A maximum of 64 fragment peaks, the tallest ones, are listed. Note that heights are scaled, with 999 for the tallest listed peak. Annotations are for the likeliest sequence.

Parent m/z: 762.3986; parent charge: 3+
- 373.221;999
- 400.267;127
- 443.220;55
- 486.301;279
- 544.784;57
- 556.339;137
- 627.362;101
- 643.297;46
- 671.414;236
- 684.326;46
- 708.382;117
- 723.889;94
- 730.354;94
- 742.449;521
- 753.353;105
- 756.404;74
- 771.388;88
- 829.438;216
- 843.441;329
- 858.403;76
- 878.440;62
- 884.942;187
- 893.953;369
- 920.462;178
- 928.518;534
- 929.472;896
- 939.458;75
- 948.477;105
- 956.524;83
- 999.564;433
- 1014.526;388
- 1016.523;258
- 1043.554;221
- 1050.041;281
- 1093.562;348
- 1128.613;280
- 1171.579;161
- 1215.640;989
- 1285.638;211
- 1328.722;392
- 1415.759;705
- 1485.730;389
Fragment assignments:
1215.640	y10
929.472	y16^2+
1415.759	y12
928.518	y7
742.449	y6
999.564	y8
1328.722	y11
1014.526	y18^2+
893.953	y15^2+
1093.562	y20^2+
1050.041	y19^2+
1128.613	y9
671.414	y5
829.438	y14^2+
884.942	y15-18^2+
920.462	y16-18^2+
708.382	y12^2+
948.477	b18-17^2+
939.458	b10-18
756.404	precursor-18^3+
Top hit: VSAGLAENQSLSEAWAK(+57.02)IPEK (leaning, 70%)
Measured neutral mass: 2284.174 Da

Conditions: Organism: Arabidopsis thaliana. Sample details: strain: Col-0; time: 2.5 weeks growth; medium: soil, 16 hour photoperiod. Proteolysis: trypsin. Run on Q Exactive.